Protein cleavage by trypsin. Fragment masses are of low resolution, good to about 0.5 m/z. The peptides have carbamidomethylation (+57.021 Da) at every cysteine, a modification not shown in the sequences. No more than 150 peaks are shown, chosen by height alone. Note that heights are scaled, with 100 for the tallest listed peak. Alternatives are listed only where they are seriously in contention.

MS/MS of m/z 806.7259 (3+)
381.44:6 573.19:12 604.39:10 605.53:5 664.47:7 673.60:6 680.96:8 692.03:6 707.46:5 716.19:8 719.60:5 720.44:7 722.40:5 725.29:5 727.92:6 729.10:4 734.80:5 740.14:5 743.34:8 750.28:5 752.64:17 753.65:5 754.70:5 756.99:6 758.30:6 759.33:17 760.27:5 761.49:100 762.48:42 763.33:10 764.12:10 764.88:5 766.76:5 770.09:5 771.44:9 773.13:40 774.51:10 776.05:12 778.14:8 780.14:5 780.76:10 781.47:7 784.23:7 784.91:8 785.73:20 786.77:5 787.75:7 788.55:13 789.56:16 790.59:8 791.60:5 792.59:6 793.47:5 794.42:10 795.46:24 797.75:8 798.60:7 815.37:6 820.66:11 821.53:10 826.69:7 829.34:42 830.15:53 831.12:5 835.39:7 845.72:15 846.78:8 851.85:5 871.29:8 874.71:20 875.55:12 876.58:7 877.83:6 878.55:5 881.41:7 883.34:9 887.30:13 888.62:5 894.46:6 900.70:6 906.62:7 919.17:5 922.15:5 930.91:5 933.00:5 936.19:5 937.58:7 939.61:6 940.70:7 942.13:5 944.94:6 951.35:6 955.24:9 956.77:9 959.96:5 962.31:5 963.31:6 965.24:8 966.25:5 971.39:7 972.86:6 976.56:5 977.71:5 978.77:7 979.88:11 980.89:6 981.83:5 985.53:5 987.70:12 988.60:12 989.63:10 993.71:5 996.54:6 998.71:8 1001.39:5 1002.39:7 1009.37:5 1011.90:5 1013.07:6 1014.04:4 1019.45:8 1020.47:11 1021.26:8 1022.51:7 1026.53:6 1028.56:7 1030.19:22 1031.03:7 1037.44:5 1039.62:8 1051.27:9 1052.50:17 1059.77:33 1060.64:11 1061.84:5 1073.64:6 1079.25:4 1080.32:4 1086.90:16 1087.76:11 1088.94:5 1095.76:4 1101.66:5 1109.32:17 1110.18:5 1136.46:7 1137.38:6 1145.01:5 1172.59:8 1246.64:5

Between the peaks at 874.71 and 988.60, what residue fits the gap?
That is a gap of 113.89, so it matches asparagine (N) (residue mass 114.04).

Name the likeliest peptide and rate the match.
NSVDDDLKWVEENIPTSLTDK
Confidence: 99%
Other possibilities: none found

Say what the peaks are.
761.49: y7 | 829.34: b14++ | 762.48: y7 iso1 | 773.13: b13++ | 1059.77: y18++ | 874.71: y8 | 1109.32: y19++ | 759.33: b7 | 887.30: y15++ or b8 | 988.60: y9 | 875.55: y8 iso1 | 820.66: b14-H2O++ | 764.12: b13-H2O++ | 989.63: y9 iso1 | 1172.59: b10 | 1073.64: b9 | 760.27: b7 iso1 | 1246.64: y11

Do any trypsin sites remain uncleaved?
It contains 1, located after K8.

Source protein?
Transmembrane protein 87A (A0A8W8HW54), residues 531 to 551; number of other genes with the same peptide: 1.

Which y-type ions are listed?
y7, y8, y9, y11, y18 and y19.

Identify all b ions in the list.
b7, b9, b10, b13 and b14.